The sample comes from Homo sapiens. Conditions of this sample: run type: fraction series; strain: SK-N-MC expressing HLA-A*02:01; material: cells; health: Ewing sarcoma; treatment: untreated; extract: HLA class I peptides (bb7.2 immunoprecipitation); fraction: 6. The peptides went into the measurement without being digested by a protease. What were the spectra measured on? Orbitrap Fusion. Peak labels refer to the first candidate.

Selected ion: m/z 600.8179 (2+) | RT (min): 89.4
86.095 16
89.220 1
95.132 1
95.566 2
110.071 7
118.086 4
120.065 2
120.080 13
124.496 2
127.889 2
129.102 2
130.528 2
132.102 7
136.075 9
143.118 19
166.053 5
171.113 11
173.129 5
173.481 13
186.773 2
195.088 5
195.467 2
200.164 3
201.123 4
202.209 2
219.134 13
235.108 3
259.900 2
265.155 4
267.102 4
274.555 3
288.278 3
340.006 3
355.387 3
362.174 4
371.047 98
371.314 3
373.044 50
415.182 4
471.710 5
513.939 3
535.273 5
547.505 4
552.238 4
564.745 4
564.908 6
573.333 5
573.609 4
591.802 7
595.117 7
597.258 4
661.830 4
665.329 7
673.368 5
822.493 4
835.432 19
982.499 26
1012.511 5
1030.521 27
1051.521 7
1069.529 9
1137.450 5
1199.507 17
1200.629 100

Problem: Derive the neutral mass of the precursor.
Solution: The value is 1199.621 Da, the product of (m/z − 1.00728) and 2.

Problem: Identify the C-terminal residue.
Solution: Residue: leucine or isoleucine (L/I).

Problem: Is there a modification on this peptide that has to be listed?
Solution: No, there is none to report.

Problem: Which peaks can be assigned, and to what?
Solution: precursor at 1200.629, y9 at 1030.521, b9 at 982.499, a2 at 143.118, b8 at 835.432, imm. L/I at 86.095, y2 at 219.134, imm. F at 120.080, b2 at 171.113, b10 at 1069.529, imm. H at 110.071, b6 at 665.329, b10-H2O at 1051.521, y1 at 132.102, y6 at 673.368, b10++ at 535.273, y9-H2O at 1012.511, y2-H2O at 201.123, b4 at 415.182

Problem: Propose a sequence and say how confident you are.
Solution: AVEDIHGLFSL
P(correct): 99%
Alternative assignments: none